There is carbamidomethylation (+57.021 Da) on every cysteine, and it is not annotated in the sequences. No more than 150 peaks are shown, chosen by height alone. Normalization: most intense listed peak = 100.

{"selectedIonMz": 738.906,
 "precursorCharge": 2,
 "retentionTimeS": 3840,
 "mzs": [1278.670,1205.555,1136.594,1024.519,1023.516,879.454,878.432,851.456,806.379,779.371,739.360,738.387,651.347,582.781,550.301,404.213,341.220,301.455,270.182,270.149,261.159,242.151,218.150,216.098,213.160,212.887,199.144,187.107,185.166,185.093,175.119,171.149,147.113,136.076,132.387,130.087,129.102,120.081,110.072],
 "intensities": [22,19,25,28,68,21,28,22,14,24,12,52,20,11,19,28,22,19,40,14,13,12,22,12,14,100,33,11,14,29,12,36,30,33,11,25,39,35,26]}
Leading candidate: VVAALGDSLTAGFGAK, 99%
Theoretical neutral mass: 1475.7984 Da
Cleavages seen: 9 of 15
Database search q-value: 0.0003
Observed mass: 1475.797 Da
What each peak is: 120.081 -> imm F, 129.102 -> y1-H2O, 130.087 -> y1-NH3, 147.113 -> y1, 171.149 -> a2, 199.144 -> b2, 218.150 -> y2, 242.151 -> internal VAA, 270.182 -> b3, 341.220 -> b4, 550.301 -> y6, 651.347 -> y7, 851.456 -> y9, 1023.516 -> y11, 1024.519 -> y11+i, 1136.594 -> y12, 1278.670 -> y14

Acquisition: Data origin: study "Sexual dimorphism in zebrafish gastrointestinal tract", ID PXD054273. This sample is of Danio rerio origin. Sample details: material: gastrointestinal tract. Proteins were digested with trypsin. Data were collected with HCD fragmentation on Q Exactive HF.